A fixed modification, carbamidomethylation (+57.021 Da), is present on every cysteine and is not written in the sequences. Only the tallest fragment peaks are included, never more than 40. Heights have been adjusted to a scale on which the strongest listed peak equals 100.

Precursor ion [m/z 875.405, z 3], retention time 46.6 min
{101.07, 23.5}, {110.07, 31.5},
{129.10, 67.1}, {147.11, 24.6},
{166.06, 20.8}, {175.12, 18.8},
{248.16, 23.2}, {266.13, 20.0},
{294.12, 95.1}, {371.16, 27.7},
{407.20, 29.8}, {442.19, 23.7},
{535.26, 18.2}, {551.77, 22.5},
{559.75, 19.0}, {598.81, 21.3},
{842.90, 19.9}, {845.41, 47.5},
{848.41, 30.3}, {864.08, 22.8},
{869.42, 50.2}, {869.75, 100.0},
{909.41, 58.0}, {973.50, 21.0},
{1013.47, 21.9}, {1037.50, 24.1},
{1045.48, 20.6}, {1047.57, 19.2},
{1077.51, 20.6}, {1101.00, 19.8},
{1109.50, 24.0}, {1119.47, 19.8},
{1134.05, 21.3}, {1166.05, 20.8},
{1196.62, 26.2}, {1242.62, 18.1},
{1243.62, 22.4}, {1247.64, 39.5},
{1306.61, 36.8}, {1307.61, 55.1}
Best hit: (fo)-HQIQSYTCEIDALKGTNDSLM(ox)R
Match confidence: 0.40
Annotation:
m/z 101.07: imm Q
m/z 110.07: imm H
m/z 166.06: b1
m/z 175.12: y1
m/z 266.13: a2
m/z 294.12: b2
m/z 407.20: b3
m/z 535.26: b4
m/z 845.41: y8-CH4SO
m/z 909.41: y8
m/z 973.50: y9-CH4SO
m/z 1013.47: y18-CH4SO^2
m/z 1037.50: y9
m/z 1045.48: y18^2
m/z 1077.51: y19-CH4SO^2
m/z 1101.00: y19-NH3^2
m/z 1109.50: y19^2
m/z 1134.05: y20-CH4SO^2
m/z 1166.05: y20^2

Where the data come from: Species of origin: Homo sapiens. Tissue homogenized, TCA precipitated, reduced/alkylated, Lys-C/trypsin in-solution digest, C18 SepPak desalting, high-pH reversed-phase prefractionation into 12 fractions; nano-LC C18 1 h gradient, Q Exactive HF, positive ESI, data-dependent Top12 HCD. Recorded for this sample: material: right atrium biopsy; clinical group: mitral valve regurgitation; fraction: 2. Enzyme: trypsin. Fragmented by HCD.